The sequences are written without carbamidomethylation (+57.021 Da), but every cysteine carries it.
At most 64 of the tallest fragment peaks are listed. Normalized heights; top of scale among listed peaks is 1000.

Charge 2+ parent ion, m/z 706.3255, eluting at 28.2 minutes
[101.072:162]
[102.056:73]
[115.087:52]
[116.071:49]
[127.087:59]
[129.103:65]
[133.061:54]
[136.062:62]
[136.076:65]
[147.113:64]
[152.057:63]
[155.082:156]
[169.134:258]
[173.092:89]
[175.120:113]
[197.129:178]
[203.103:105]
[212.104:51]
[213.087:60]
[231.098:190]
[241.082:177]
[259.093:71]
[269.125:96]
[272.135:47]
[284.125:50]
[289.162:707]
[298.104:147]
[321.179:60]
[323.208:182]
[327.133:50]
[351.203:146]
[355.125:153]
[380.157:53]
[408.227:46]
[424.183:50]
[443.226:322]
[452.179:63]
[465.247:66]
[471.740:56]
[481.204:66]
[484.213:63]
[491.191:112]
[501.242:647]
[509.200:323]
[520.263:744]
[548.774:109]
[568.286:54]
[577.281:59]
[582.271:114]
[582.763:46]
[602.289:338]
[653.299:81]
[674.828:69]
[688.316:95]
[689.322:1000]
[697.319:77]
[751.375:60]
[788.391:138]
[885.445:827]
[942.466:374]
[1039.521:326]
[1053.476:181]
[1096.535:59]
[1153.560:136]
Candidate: EEGGPGPVSTPDNR
P(correct): 99%
PTMs: none
Formula: C57H90N18O24
Backbone bonds with an ion: 11 of 13
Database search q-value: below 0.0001
Protein match: E3 ubiquitin-protein ligase BRE1B (RNF40, O75150)
Taxon: Homo sapiens
Neutral mass: 1410.636 Da
Residues the ladder does not order: P11-D12
Annotated peaks:
* 689.322 = y6
* 885.445 = y8
* 520.263 = y10++
* 289.162 = y2
* 501.242 = y4
* 942.466 = y9
* 602.289 = y5
* 1039.521 = y10
* 509.200 = b6-H2O
* 443.226 = y8++
* 169.134 = internal-PV-CO
* 231.098 = a2
* 197.129 = internal-PV
* 241.082 = b2-H2O
* 155.082 = internal-GP
* 355.125 = b4-H2O
* 298.104 = b3-H2O
* 351.203 = internal-PGPV
* 788.391 = y7
* 1153.560 = y12
* 175.120 = y1
* 548.774 = y11++
* 269.125 = internal-GGPG
* 697.319 = prec-H2O++
* 102.056 = a1
* 259.093 = b2
* 452.179 = b5-H2O
* 484.213 = y4-NH3
* 213.087 = internal-PD
* 127.087 = internal-GP-CO
* 1096.535 = y11
* 577.281 = y12++
* 471.740 = y9++
* 212.104 = internal-GGP
* 327.133 = internal-PDN
* 272.135 = y2-NH3

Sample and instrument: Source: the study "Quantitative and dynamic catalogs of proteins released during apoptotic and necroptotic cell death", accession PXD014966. Source species: Homo sapiens. Sample details: time: 7 h; method: label-free. Proteolytic enzyme: trypsin. Ion dissociation was performed by HCD.